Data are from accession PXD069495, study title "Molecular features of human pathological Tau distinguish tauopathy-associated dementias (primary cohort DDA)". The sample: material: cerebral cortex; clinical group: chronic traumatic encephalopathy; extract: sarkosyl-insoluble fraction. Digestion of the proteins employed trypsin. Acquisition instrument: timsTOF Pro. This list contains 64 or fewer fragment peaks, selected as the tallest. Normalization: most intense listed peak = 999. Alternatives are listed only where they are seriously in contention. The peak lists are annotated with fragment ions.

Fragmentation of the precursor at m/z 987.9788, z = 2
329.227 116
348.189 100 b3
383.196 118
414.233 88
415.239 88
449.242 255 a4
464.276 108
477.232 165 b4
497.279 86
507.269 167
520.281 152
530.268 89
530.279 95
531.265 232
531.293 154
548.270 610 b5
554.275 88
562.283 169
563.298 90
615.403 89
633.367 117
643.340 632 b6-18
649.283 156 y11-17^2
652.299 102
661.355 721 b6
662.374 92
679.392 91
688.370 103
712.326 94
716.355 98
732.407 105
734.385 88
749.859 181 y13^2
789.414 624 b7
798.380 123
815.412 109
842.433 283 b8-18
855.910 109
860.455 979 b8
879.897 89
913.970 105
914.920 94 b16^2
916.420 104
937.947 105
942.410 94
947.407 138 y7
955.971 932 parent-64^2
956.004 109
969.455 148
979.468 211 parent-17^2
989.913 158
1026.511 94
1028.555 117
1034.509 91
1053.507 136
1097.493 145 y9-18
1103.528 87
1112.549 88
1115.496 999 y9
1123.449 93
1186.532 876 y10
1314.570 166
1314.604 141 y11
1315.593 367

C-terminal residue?
Lysine, written K.

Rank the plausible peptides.
1. TVFEALQAPAC[+71.0371]HENM[+15.9949]VK | 99%

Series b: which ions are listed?
b3, b4, b5, b6, b7, b8 and b16.

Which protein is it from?
AP-2 complex subunit alpha-1 (AP2A1, O95782), residues 482 to 498.